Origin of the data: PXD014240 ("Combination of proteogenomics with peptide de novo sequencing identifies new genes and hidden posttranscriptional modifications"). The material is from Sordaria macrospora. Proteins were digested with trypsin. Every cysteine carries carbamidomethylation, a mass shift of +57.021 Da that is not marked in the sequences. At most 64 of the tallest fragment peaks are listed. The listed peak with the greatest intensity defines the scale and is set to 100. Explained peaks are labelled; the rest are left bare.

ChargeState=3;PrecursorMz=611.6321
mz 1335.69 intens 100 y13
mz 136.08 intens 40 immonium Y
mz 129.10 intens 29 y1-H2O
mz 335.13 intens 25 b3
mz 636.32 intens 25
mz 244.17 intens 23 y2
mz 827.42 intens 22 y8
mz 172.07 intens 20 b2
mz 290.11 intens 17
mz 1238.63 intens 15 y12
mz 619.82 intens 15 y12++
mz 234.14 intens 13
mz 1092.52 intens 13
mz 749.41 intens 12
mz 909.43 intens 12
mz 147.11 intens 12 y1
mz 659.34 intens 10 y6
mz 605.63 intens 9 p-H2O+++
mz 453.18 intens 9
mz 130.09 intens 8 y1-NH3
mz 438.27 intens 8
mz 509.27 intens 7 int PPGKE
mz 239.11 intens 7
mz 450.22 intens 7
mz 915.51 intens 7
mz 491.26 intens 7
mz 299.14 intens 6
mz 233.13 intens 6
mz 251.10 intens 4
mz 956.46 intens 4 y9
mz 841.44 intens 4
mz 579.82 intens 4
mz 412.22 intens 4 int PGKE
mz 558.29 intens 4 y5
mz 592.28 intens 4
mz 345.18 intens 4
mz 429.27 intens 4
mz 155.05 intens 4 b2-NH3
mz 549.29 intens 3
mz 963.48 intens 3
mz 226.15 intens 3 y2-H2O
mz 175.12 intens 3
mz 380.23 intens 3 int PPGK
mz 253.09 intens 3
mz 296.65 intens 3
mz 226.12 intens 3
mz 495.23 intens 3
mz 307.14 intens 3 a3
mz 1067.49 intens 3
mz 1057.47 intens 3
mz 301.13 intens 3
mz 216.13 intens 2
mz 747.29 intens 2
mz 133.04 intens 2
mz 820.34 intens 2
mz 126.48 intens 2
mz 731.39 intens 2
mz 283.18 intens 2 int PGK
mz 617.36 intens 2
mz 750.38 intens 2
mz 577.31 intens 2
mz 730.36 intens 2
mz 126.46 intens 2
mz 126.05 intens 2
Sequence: GNYYPPGKEPATGQEPK
Chance of being right: 99%
Modified residues: none
Monoisotopic mass: 1831.8741 Da
Precursor mass error: +0.2 ppm
Share of listed intensity explained: 61%
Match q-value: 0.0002
Species: Sordaria macrospora
Stretches of unproven order: G1-N2, P6-K8, P10-A11, G13-E15